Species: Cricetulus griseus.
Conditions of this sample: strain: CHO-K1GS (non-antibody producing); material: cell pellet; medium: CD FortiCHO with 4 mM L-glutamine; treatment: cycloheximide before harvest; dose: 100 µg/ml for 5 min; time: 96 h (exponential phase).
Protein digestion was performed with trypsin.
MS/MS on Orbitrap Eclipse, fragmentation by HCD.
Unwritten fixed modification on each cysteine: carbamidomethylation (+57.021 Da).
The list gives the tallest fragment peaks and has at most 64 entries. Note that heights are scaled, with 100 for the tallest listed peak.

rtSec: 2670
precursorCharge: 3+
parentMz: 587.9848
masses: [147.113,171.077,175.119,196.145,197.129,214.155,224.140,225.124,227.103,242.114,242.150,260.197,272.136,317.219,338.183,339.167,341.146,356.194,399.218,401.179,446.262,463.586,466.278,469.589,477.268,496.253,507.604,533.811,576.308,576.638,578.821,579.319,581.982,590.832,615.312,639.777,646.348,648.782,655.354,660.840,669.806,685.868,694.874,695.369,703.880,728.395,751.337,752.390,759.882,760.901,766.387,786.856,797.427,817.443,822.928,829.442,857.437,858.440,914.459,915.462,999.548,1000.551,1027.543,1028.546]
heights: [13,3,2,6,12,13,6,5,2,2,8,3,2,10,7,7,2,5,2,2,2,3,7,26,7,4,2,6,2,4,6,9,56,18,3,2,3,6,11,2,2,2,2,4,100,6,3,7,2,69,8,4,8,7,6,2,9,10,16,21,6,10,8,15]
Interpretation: QLNPENIRPGGPGGLSR
Estimated confidence: 0.99
Modifications: none | Chemical formula: C74H124N26O24 | Monoisotopic mass: 1760.9282 Da | Mass error: +2.5 ppm | Share of listed intensity explained: 63% | Cleavages seen: 9 of 16 | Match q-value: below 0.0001 | Measured neutral mass: 1760.933 Da | Order taken from the database: P9-S16
Interpreted peaks: y1 = 175.119; a2 = 214.155; b2-H2O = 224.140; b2-NH3 = 225.124; internal PE = 227.103; b2 = 242.150; b3-H2O = 338.183; b3-NH3 = 339.167; internal NPE = 341.146; b3 = 356.194; y9^2 = 399.218; y14^3 = 469.589; y10^2 = 477.268; y15^3 = 507.604; y11^2 = 533.811; precursor-H2O^3 = 581.982; y12^2 = 590.832; y13-H2O^2 = 646.348; y13^2 = 655.354; y14-H2O^2 = 694.874; y14-NH3^2 = 695.369; y14^2 = 703.880; y15-NH3^2 = 752.390; y15^2 = 760.901; y9 = 797.427; y16^2 = 817.443
Apparently also in the isolation window: RDELTLEGIK, charge 2, m/z 587.33; its peaks: y1 = 147.113; y2 = 260.197; b2 = 272.136; y3 = 317.219; b3 = 401.179; y4 = 446.262; b5 = 615.312; b6 = 728.395; b7 = 857.437; b8 = 914.459; b9 = 1027.543